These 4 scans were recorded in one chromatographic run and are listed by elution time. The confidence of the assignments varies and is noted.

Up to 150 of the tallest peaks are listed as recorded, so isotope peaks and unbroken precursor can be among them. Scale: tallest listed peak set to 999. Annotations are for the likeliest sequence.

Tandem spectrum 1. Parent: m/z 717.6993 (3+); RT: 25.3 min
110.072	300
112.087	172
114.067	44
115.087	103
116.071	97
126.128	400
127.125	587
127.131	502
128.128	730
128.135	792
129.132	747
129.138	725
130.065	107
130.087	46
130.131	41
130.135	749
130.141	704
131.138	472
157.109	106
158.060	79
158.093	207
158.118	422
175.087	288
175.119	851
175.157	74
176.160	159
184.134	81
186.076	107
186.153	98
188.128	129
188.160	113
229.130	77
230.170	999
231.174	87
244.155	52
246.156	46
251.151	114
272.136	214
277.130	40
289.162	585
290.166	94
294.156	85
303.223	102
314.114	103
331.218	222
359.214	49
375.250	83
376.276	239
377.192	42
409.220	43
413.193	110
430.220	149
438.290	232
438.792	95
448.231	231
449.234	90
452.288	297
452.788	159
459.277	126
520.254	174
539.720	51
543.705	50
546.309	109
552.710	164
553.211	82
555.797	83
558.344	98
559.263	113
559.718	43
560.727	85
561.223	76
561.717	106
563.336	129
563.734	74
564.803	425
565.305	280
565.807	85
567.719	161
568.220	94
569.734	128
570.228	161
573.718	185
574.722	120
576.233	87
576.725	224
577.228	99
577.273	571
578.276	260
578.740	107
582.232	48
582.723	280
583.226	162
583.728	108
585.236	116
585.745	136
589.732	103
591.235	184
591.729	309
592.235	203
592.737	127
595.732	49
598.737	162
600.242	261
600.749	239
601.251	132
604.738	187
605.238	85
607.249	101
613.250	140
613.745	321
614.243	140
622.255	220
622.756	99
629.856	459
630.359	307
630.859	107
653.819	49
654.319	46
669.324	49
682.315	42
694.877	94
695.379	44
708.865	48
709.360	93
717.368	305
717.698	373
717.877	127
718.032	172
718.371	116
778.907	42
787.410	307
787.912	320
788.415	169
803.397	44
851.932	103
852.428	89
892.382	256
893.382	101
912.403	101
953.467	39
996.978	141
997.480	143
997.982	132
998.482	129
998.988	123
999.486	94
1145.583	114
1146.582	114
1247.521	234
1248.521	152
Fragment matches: 175.119 (y1), 246.156 (y2), 560.727 (y9^2+), 803.397 (y11^2+), 331.218 (b1), 459.277 (b2), 546.309 (b3), 452.288 (b4^2+), 953.467 (b12^2+), 157.109 (y1-H2O), 158.093 (y1-NH3), 229.130 (y2-NH3), 272.136 (y4-H2O^2+), 303.223 (a1), 717.698 (precursor^3+), 112.087 (imm. R-NH3), 230.170 (whole tag), 126.128 (reporter ion), 127.125 (reporter ion), 127.131 (reporter ion), 128.128 (reporter ion), 128.135 (reporter ion), 129.132 (reporter ion), 129.138 (reporter ion), 130.131 (reporter ion), 130.135 (reporter ion), 130.141 (reporter ion), 131.138 (reporter ion), 231.174 (whole tag iso1), 452.788 (b4^2+ iso1), 561.223 (y9^2+ iso1), 718.032 (precursor^3+ iso1), 718.371 (precursor^3+ iso2)
Peptide: [TMT6plex]-TQSK[TMT6plex]QEDEADEWAR, 75%

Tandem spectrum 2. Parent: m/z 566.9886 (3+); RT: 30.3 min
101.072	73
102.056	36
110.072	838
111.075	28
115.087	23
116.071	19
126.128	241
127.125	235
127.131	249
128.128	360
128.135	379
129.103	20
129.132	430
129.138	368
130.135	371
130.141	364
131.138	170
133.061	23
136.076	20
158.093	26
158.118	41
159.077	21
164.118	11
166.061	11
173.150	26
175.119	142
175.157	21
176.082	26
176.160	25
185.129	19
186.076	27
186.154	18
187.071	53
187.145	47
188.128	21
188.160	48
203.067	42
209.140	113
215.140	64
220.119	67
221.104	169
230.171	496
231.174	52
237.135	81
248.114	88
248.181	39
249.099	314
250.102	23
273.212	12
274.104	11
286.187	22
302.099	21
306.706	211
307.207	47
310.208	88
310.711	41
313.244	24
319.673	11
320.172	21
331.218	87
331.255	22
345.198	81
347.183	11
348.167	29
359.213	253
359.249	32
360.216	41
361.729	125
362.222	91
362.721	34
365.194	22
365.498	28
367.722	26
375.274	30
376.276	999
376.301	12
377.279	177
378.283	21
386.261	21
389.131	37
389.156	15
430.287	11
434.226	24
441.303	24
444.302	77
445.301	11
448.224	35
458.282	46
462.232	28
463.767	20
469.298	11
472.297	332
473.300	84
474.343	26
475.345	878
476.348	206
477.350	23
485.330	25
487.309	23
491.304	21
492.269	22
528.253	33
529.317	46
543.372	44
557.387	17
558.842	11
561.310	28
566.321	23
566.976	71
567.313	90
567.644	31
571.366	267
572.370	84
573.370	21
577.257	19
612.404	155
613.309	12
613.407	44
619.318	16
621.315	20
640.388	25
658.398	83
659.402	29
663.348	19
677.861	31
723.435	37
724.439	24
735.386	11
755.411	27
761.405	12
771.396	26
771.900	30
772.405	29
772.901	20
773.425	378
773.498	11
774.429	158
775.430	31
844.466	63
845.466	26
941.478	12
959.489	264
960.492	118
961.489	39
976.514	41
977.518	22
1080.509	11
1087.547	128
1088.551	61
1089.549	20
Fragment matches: 376.276 (y1), 475.345 (y2), 612.404 (y3), 306.706 (y3^2+), 463.767 (y6^2+), 359.213 (b1), 472.297 (b2), 571.366 (b3), 658.398 (b4), 773.425 (b5), 844.466 (b6), 959.489 (b7), 1087.547 (b8), 359.249 (y1-NH3), 723.435 (y4-NH3), 362.222 (y4-NH3^2+), 640.388 (b4-H2O), 755.411 (b5-H2O), 941.478 (b7-H2O), 331.218 (a1), 444.302 (a2), 543.372 (a3), 561.310 (precursor-NH3^3+), 159.077 (internal-DA-CO), 187.071 (internal-DA), 203.067 (internal-SD), 209.140 (internal-HV-CO), 237.135 (internal-HV), 274.104 (internal-SDA), 302.099 (internal-DAN[Deamidated]), 365.194 (internal-QHV), 389.131 (internal-SDAN[Deamidated]), 101.072 (imm. Q), 102.056 (imm. E), 110.072 (imm. H), 230.171 (whole tag), 126.128 (reporter ion), 127.125 (reporter ion), 127.131 (reporter ion), 128.128 (reporter ion), 128.135 (reporter ion), 129.132 (reporter ion), 129.138 (reporter ion), 130.135 (reporter ion), 130.141 (reporter ion), 131.138 (reporter ion), 111.075 (imm. H iso1), 231.174 (whole tag iso1), 307.207 (y3^2+ iso1), 360.216 (b1 iso1), 362.721 (y4-NH3^2+ iso1), 377.279 (y1 iso1), 378.283 (y1 iso2), 445.301 (a2 iso1), 473.300 (b2 iso1), 476.348 (y2 iso1), 477.350 (y2 iso2), 572.370 (b3 iso1), 573.370 (b3 iso2), 613.407 (y3 iso1), 659.402 (b4 iso1), 724.439 (y4-NH3 iso1), 774.429 (b5 iso1), 775.430 (b5 iso2), 845.466 (b6 iso1), 960.492 (b7 iso1), 961.489 (b7 iso2), 1088.551 (b8 iso1), 1089.549 (b8 iso2)
Peptide: [TMT6plex]-ELVSDAN[Deamidated]QHVK[TMT6plex], 98%

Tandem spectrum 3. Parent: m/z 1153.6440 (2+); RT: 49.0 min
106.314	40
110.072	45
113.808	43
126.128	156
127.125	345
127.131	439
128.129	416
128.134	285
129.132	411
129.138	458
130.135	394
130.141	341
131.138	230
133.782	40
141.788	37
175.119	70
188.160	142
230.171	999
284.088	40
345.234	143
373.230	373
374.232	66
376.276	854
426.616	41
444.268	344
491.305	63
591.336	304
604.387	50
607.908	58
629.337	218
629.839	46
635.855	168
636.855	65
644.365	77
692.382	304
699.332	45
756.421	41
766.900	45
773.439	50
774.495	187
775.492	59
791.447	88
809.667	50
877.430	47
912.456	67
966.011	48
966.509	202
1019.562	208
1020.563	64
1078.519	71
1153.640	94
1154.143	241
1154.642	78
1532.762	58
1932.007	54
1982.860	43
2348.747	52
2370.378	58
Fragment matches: 376.276 (y1), 491.305 (y2), 604.387 (y3), 774.495 (y5), 644.365 (y9^2+), 373.230 (b1), 444.268 (b2), 591.336 (b3), 692.382 (b4), 791.447 (b5), 1019.562 (b7), 766.900 (b11^2+), 966.011 (b15^2+), 635.855 (y9-NH3^2+), 773.439 (b5-H2O), 345.234 (a1), 1153.640 (precursor^2+), 230.171 (whole tag), 126.128 (reporter ion), 127.125 (reporter ion), 127.131 (reporter ion), 128.129 (reporter ion), 128.134 (reporter ion), 129.132 (reporter ion), 129.138 (reporter ion), 130.135 (reporter ion), 130.141 (reporter ion), 131.138 (reporter ion), 374.232 (b1 iso1), 775.492 (y5 iso1), 1020.563 (b7 iso1), 1154.143 (precursor^2+ iso1), 1154.642 (precursor^2+ iso2)
Peptide: [TMT6plex]-E[Methyl]AFTVIDQNRDGIIDK[TMT6plex], 90%

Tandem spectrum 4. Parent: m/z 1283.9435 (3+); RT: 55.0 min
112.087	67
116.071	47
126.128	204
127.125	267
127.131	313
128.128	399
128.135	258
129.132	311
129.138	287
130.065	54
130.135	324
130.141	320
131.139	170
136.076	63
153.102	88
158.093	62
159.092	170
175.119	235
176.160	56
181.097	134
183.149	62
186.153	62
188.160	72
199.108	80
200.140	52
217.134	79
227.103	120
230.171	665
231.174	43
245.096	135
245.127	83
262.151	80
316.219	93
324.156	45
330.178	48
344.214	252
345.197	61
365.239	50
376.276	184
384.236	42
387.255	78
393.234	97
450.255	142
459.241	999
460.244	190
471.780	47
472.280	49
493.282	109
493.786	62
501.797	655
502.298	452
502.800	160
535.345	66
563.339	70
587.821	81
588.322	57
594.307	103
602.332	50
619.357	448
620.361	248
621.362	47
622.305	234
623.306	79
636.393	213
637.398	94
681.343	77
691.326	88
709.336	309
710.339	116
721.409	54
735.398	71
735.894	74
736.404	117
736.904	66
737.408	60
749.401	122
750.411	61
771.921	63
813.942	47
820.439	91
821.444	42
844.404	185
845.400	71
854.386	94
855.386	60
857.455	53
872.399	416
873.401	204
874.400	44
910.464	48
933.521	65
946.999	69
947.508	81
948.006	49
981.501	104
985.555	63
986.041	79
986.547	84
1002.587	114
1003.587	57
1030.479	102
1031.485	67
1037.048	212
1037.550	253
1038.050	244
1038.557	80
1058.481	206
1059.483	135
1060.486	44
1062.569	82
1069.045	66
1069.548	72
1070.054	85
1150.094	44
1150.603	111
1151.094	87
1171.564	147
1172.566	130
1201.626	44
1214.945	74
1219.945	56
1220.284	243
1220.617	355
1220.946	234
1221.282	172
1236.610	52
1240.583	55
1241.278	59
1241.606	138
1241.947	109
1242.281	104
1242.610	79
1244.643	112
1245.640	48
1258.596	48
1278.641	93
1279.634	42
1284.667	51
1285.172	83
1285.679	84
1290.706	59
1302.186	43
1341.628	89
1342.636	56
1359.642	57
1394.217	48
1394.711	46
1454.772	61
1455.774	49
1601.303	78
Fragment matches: 175.119 (y1), 262.151 (y2), 619.357 (y5), 1002.587 (y8), 501.797 (y8^2+), 587.821 (y10^2+), 736.404 (y13^2+), 771.921 (y14^2+), 344.214 (b1), 459.241 (b2), 622.305 (b3), 709.336 (b4), 872.399 (b5), 1058.481 (b6), 1171.564 (b7), 1258.596 (b8), 1359.642 (b9), 158.093 (y1-NH3), 245.127 (y2-NH3), 602.332 (y5-NH3), 985.555 (y8-NH3), 493.282 (y8-NH3^2+), 1244.643 (y11-NH3), 1454.772 (y13-NH3), 691.326 (b4-H2O), 854.386 (b5-H2O), 1240.583 (b8-H2O), 1341.628 (b9-H2O), 316.219 (a1), 594.307 (a3), 681.343 (a4), 844.404 (a5), 1030.479 (a6), 181.097 (internal-TP-H2O), 199.108 (internal-TP), 227.103 (internal-PE), 245.096 (internal-PM[Oxidation]), 324.156 (internal-PEP), 384.236 (internal-NIR), 112.087 (imm. R-NH3), 136.076 (imm. Y), 159.092 (imm. W), 230.171 (whole tag), 126.128 (reporter ion), 127.125 (reporter ion), 127.131 (reporter ion), 128.128 (reporter ion), 128.135 (reporter ion), 129.132 (reporter ion), 129.138 (reporter ion), 130.135 (reporter ion), 130.141 (reporter ion), 131.139 (reporter ion), 231.174 (whole tag iso1), 460.244 (b2 iso1), 493.786 (y8-NH3^2+ iso1), 502.298 (y8^2+ iso1), 502.800 (y8^2+ iso2), 588.322 (y10^2+ iso1), 620.361 (y5 iso1), 621.362 (y5 iso2), 623.306 (b3 iso1), 710.339 (b4 iso1), 736.904 (y13^2+ iso1), 737.408 (y13^2+ iso2), 855.386 (b5-H2O iso1), 873.401 (b5 iso1), 874.400 (b5 iso2), 1003.587 (y8 iso1), 1031.485 (a6 iso1), 1059.483 (b6 iso1), 1060.486 (b6 iso2), 1172.566 (b7 iso1), 1245.640 (y11-NH3 iso1), 1342.636 (b9-H2O iso1), 1455.774 (y13-NH3 iso1)
Peptide: [TMT6plex]-NDYSYWLSTPEPM[Oxidation]PM[Oxidation]SM[Oxidation]APISGDNIRPFISR, 25%; else [TMT6plex]-NDYSYWLSTP[Oxidation]EPM[Oxidation]PM[Oxidation]SMAPISGDNIRPFISR, 5%; else [TMT6plex]-NDYSYWLSTPEP[Oxidation]M[Oxidation]PM[Oxidation]SMAPISGDNIRPFISR, 5%; else [TMT6plex]-NDYSYWLSTPEPM[Oxidation]P[Oxidation]M[Oxidation]SMAPISGDNIRPFISR, 5%

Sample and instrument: organism=Mus musculus. Experimental condition: strain: C57BL/6 background; material: tibialis anterior muscle; health: mixed: healthy and Duchenne muscular dystrophy models; time: 16 weeks of age; multiplexed genotypes: wild type, mdx, mdx52 (3 mice each); fraction: IEF fraction 45. Cleavage enzyme: trypsin. Precursors were fragmented using HCD; instrument: Q Exactive.